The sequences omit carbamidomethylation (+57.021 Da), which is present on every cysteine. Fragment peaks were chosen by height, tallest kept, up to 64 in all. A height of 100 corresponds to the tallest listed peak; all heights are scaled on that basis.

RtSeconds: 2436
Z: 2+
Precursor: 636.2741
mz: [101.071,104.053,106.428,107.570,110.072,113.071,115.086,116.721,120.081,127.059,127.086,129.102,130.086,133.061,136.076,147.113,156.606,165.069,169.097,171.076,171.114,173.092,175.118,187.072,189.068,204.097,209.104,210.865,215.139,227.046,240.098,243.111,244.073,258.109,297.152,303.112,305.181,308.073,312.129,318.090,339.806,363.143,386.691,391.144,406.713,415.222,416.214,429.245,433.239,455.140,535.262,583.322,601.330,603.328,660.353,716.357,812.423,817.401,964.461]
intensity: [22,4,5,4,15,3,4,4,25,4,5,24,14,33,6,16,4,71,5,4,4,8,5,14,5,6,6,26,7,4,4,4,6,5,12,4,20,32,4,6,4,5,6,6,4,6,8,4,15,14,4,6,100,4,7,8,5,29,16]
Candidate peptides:
1. M(ox)CFTDPAQGTK (99%)
Mods: oxidation on M1
Molecular formula: C52H82N14O19S2
Bonds covered: 7 of 10
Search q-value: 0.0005
Observed mass: 1270.534 Da
Order not fixed by the main ion series: M1-C2, P6-A7, G9-T10
Assignments: immonium Q 101.071 | immonium M 104.053 | immonium F 120.081 | y1-H2O 129.102 | y1-NH3 130.086 | y1 147.113 | int PA 169.097 | b2-CH4SO 244.073 | int PAQ 297.152 | y3 305.181 | b2 308.073 | b3-CH4SO 391.144 | y4-NH3 416.214 | y4 433.239 | b3 455.140 | y6-H2O 583.322 | y6 601.330 | y7 716.357 | y8 817.401

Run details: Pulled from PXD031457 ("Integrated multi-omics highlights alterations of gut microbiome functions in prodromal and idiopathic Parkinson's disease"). Conditions of this sample: organism: human gut metagenome; material: feces; clinical group: idiopathic REM sleep behaviour disorder. The proteins had been digested by trypsin. Spectra were acquired on Q Exactive HF.